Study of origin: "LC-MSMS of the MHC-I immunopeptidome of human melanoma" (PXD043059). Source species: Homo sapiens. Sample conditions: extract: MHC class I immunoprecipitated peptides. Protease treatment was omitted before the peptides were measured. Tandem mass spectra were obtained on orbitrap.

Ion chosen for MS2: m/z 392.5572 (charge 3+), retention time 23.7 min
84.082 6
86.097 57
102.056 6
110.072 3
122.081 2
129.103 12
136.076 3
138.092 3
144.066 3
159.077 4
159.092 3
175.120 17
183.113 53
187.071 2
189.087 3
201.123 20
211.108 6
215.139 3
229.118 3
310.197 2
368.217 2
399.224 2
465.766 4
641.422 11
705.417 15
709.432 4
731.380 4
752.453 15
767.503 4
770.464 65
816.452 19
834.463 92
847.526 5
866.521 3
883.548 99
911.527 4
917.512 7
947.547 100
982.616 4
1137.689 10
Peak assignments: 175.12 -> y1 | 705.42 -> y5 | 834.46 -> y6 | 947.55 -> y7 | 229.12 -> b2 | 641.42 -> y5-CH4SO | 770.46 -> y6-CH4SO | 816.45 -> y6-H2O | 883.55 -> y7-CH4SO | 465.77 -> y7-NH3^2+ | 982.62 -> y8-CH4SO | 211.11 -> b2-H2O | 102.06 -> a1 | 201.12 -> a2 | 84.08 -> Imm-K-NH3 | 86.10 -> Imm-L/I
Best hit: EVIEM(ox)VRKR
ID confidence: 0.95
Calculated mass: 1174.6492 Da; Bonds covered: 4 of 8; From protein: Inactive tyrosine-protein kinase transmembrane receptor ROR1 (ROR1, Q01973); Precursor neutral mass: 1174.650 Da